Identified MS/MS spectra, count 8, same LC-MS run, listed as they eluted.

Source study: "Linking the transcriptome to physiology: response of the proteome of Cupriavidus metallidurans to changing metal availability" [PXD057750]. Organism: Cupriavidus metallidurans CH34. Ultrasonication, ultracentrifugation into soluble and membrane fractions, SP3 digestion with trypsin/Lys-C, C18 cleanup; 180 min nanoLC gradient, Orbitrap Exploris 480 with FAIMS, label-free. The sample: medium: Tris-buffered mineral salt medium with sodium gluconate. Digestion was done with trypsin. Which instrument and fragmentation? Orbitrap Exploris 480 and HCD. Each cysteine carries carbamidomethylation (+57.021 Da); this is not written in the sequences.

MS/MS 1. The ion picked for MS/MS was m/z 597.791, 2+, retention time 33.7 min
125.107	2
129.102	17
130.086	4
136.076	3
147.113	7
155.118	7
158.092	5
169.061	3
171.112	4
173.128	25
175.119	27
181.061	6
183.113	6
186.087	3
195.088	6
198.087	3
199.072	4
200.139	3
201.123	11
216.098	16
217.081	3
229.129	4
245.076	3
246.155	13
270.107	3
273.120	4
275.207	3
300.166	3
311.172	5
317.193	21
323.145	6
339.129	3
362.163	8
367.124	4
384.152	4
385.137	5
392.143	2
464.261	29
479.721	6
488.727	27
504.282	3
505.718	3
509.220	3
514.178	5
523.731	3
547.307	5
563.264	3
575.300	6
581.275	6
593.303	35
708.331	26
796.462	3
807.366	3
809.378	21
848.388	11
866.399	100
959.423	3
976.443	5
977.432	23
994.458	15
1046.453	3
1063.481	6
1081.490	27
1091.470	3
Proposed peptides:
1. LSQGTDEFAAR	almost certain
Ions assigned: 175.119 y1 | 246.155 y2 | 317.193 y3 | 464.261 y4 | 593.303 y5 | 708.331 y6 | 809.378 y7 | 866.399 y8 | 994.458 y9 | 1081.490 y10 | 201.123 b2 | 158.092 y1-NH3 | 229.129 y2-NH3 | 300.166 y3-NH3 | 848.388 y8-H2O | 976.443 y9-H2O | 977.432 y9-NH3 | 488.727 y9-H2O²⁺ | 1063.481 y10-H2O | 183.113 b2-H2O | 311.172 b3-H2O | 173.128 a2 | 186.087 int QG | 198.087 int SQ-H2O | 199.072 int TD-H2O | 216.098 int SQ | 217.081 int TD | 245.076 int DE | 273.120 int SQG | 392.143 int DEF

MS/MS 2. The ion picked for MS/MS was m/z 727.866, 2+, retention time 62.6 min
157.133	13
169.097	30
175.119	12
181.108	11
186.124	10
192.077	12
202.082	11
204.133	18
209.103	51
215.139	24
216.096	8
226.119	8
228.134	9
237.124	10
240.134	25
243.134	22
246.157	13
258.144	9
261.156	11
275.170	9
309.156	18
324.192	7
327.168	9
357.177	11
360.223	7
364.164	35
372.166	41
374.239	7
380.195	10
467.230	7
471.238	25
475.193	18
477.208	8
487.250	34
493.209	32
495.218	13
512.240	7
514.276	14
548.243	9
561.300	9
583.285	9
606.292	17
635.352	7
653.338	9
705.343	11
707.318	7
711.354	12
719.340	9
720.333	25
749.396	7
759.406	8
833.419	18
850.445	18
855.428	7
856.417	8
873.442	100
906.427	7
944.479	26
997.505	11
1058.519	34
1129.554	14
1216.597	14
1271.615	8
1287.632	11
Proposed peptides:
1. LENTFTNNFVQK	highly likely
Ions assigned: 275.170 y2 | 374.239 y3 | 635.352 y5 | 749.396 y6 | 850.445 y7 | 997.505 y8 | 243.134 b2 | 357.177 b3 | 258.144 y2-NH3 | 833.419 y7-NH3 | 215.139 a2

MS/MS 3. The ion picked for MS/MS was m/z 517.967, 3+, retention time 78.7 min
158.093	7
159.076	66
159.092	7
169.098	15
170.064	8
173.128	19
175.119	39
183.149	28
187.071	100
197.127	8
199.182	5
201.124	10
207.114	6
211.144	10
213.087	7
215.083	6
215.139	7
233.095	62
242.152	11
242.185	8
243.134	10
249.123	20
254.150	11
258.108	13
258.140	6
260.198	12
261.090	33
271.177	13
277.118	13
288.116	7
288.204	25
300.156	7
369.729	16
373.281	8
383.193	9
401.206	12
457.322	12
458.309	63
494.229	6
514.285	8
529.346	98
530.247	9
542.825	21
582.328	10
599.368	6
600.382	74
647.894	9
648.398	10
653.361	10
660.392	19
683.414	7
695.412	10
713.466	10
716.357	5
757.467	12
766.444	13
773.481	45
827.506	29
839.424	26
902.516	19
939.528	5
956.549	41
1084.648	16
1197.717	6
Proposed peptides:
1. GEAPLKENLAAGILR	almost certain
Ions assigned: 175.119 y1 | 288.204 y2 | 458.309 y4 | 529.346 y5 | 600.382 y6 | 713.466 y7 | 827.506 y8 | 956.549 y9 | 1084.648 y10 | 542.825 y10²⁺ | 599.368 y11²⁺ | 647.894 y12²⁺ | 683.414 y13²⁺ | 187.071 b2 | 258.108 b3 | 839.424 b8 | 158.093 y1-NH3 | 271.177 y2-NH3 | 939.528 y9-NH3 | 159.076 a2 | 169.098 int AP | 183.149 int PL-CO | 211.144 int PL | 242.152 int AGI | 242.185 int LK | 695.412 int PLKENL | 648.398 y12²⁺ iso1
Probably mixed in: MELESALLK, charge 2, m/z 517.28; its peaks: 260.198 y2 | 261.090 b2 | 373.281 y3 | 660.392 y6 | 773.481 y7 | 902.516 y8

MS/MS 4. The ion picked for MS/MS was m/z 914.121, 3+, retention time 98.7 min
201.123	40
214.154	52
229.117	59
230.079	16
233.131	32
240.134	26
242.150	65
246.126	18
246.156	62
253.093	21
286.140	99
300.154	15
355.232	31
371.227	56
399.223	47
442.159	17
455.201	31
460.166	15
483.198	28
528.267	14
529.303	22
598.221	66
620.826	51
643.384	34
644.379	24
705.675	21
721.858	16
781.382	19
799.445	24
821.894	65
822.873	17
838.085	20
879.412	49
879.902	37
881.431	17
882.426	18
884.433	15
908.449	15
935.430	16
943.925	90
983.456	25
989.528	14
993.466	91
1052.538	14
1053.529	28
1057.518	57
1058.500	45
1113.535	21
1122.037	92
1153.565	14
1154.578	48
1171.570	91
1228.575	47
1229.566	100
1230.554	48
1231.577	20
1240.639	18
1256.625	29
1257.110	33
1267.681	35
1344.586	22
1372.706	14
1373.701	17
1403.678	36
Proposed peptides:
1. VEGIVEKVEDAESDAYYASRPLGSR	almost certain
Ions assigned: 529.303 y5 | 1240.639 y11 | 620.826 y11²⁺ | 721.858 y13²⁺ | 821.894 y15²⁺ | 879.412 y16²⁺ | 943.925 y17²⁺ | 993.466 y18²⁺ | 1057.518 y19²⁺ | 1122.037 y20²⁺ | 1171.570 y21²⁺ | 1256.625 y23²⁺ | 838.085 y23³⁺ | 229.117 b2 | 286.140 b3 | 399.223 b4 | 989.528 y9-NH3 | 935.430 y17-NH3²⁺ | 1113.535 y20-NH3²⁺ | 1231.577 b23-NH3²⁺ | 201.123 a2 | 371.227 a4 | 908.449 precursor-NH3³⁺ | 300.154 int EGI

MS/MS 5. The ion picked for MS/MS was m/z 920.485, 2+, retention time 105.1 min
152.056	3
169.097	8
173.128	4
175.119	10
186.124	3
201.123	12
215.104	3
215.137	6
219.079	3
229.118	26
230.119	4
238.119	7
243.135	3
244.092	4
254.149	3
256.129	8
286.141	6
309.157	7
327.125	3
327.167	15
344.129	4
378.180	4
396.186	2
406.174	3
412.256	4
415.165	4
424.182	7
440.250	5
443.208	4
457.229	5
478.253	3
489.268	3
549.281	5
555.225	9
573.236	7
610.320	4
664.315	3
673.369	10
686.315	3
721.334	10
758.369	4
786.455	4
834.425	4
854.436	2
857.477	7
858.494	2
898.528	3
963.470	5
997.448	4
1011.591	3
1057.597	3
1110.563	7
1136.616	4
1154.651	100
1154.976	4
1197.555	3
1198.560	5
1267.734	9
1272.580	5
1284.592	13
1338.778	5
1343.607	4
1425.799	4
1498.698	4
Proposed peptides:
1. DMPASAIPTVALPSGGTVR	almost certain
Ions assigned: 175.119 y1 | 489.268 y5 | 673.369 y7 | 786.455 y8 | 857.477 y9 | 1057.597 y11 | 1154.651 y12 | 1267.734 y13 | 1338.778 y14 | 1425.799 y15 | 344.129 b3 | 415.165 b4 | 573.236 b6 | 686.315 b7 | 555.225 b6-H2O | 219.079 a2 | 169.097 int PA | 173.128 int TV-CO | 201.123 int TV | 238.119 int PAS-H2O | 256.129 int PAS | 327.167 int PASA | 440.250 int PASAI
Probably mixed in: VEIDVSSFEIGDAETTK, charge 2, m/z 920.45; its peaks: 229.118 b2 | 457.229 b4 | 478.253 y4 | 664.315 y6 | 721.334 y7 | 834.425 y8 | 963.470 y9 | 1284.592 y12 | 1498.698 y14

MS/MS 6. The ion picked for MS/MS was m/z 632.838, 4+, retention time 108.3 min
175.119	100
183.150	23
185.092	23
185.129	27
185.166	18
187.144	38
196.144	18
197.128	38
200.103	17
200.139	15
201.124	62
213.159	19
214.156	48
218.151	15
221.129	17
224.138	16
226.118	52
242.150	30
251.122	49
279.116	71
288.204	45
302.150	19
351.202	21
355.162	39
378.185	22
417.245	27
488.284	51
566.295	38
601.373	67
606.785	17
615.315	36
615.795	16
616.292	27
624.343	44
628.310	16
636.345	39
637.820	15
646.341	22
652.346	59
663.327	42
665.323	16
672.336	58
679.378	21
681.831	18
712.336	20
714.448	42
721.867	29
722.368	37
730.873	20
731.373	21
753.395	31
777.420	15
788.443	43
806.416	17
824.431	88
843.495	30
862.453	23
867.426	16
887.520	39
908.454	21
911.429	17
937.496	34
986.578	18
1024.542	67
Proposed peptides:
1. IPNTHLVMHGSSSVPQELLAEIR	highly likely
Ions assigned: 175.119 y1 | 288.204 y2 | 417.245 y3 | 488.284 y4 | 601.373 y5 | 714.448 y6 | 843.495 y7 | 637.820 b12²⁺ | 730.873 b14²⁺ | 672.336 b13-H2O²⁺ | 721.867 b14-H2O²⁺ | 722.368 b14-NH3²⁺ | 183.150 a2 | 355.162 int PQE | 731.373 b14²⁺ iso1
Probably mixed in: QLSIATPFGGFK, charge 2, m/z 633.35; its peaks: 242.150 b2 | 351.202 y3 | 652.346 y6 | 753.395 y7 | 824.431 y8 | 1024.542 y10

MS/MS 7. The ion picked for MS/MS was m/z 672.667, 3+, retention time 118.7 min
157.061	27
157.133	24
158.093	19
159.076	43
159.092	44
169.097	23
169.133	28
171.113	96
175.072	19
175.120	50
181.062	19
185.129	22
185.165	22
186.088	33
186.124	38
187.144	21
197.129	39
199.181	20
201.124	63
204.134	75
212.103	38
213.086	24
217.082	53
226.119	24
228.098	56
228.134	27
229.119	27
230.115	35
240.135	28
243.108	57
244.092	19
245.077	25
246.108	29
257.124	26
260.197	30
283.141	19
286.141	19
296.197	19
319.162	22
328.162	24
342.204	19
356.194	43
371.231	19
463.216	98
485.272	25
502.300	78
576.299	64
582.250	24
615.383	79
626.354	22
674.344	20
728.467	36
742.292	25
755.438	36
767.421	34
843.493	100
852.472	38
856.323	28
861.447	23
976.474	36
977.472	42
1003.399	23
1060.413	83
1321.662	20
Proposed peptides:
1. DESLHCNFGIDLINQIK	almost certain
Ions assigned: 260.197 y2 | 502.300 y4 | 615.383 y5 | 728.467 y6 | 843.493 y7 | 245.077 b2 | 582.250 b5 | 742.292 b6 | 856.323 b7 | 1003.399 b8 | 1060.413 b9 | 371.231 y3-NH3 | 485.272 y4-NH3 | 217.082 a2 | 286.141 int GID | 342.204 int IDL | 356.194 int INQ

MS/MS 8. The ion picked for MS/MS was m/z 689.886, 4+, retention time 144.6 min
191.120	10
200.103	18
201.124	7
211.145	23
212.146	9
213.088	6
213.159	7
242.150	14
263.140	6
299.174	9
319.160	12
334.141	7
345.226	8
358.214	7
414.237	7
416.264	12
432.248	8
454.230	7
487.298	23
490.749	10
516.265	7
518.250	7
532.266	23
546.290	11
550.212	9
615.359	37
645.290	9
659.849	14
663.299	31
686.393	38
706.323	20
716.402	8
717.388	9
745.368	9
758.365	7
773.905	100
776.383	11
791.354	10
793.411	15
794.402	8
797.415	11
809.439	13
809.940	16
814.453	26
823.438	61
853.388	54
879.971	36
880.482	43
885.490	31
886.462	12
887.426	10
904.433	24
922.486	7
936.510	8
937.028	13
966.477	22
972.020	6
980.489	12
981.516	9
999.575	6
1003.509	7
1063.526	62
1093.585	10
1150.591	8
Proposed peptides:
1. FAEIRPEHIGPALDVLLAQAQAAVAR	almost certain
Ions assigned: 345.226 y3 | 416.264 y4 | 487.298 y5 | 615.359 y6 | 686.393 y7 | 814.453 y8 | 885.490 y9 | 980.489 b8 | 490.749 b8²⁺ | 1093.585 b9 | 1150.591 b10 | 659.849 b12²⁺ | 716.402 b13²⁺ | 773.905 b14²⁺ | 516.265 b14³⁺ | 823.438 b15²⁺ | 879.971 b16²⁺ | 936.510 b17²⁺ | 797.415 y8-NH3 | 191.120 a2 | 200.103 int AQ | 213.159 int VL | 242.150 int AAV